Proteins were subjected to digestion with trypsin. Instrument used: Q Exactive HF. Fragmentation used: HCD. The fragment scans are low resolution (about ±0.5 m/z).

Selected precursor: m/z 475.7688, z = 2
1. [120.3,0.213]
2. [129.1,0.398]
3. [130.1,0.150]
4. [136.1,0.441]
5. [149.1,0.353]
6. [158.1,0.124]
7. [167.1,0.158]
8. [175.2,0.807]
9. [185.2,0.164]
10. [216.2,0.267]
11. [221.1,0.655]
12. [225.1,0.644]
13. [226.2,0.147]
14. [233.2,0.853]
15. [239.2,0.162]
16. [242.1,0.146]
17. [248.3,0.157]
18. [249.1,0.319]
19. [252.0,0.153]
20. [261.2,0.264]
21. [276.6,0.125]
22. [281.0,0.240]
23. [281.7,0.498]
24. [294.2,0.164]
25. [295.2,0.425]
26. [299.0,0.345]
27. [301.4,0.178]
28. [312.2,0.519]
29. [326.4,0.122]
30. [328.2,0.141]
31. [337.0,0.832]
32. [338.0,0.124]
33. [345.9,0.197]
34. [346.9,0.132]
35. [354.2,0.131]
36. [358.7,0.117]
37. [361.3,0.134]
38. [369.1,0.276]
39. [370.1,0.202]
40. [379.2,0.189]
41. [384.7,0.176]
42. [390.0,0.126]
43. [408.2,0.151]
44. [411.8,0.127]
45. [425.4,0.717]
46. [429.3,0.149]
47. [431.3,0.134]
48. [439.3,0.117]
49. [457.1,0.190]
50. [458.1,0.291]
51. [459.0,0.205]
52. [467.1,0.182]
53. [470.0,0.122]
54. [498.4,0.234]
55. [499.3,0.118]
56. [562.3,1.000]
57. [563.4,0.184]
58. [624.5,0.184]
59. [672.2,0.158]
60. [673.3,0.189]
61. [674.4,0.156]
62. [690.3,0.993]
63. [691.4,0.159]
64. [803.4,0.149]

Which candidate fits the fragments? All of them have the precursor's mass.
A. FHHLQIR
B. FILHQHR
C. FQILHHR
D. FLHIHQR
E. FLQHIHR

Answer: E (FLQHIHR).

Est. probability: 99%
Assigned peaks: y1-NH3 = 158.1; y1 = 175.2; a2 = 233.2; b2 = 261.2; y4(2+) = 281.7; y2-H2O = 294.2; y2 = 312.2; y5(2+) = 345.9; a3 = 361.3; y3-NH3 = 408.2; y3 = 425.4; y4 = 562.3; y4 iso1 = 563.4; y5 = 690.3; y5 iso1 = 691.4; y6 = 803.4